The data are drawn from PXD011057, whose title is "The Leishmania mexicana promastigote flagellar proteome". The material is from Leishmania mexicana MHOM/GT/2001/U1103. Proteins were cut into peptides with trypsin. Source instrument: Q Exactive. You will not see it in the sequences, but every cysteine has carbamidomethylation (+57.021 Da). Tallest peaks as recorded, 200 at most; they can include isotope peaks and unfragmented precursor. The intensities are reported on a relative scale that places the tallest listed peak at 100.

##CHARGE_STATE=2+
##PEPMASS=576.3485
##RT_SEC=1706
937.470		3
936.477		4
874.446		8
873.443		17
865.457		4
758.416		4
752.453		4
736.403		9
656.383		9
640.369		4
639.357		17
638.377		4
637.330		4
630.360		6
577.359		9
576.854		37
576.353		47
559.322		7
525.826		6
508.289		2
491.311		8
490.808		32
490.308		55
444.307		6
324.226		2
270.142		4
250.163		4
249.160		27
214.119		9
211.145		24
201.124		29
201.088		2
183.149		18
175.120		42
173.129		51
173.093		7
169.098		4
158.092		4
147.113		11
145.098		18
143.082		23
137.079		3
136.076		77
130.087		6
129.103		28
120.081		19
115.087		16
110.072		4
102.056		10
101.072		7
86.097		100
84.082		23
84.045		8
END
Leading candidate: TAPLLPDRIR
Probability correct: 99%
Alternatives: none
Modifications: none | Elemental formula: C51H90N16O14 | Calculated mass: 1150.6822 Da | Explained intensity: 47% | Cleavages seen: 7 of 9 | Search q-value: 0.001 | Organism: Leishmania mexicana | Observed mass: 1150.682 Da
Explained peaks: 86.10 (Imm-L/I) | 490.31 (y(8)++) | 576.35 (prec++) | 175.12 (y(1)) | 576.85 (prec++ 13C) | 490.81 (y(8)++ 13C) | 145.10 (a(2)) | 639.36 (y(5)-NH3) | 656.38 (y(5)) | 577.36 (prec++ 13C2) | 491.31 (y(8)++ 13C2) | 173.09 (b(2)) | 559.32 (y(4)) | 444.31 (y(3)) | 525.83 (y(9)++) | 638.38 (y(5)-H2O) | 270.14 (b(3)) | 752.45 (y(6)-NH3) | 158.09 (y(1)-NH3) | 324.23 (int PLL)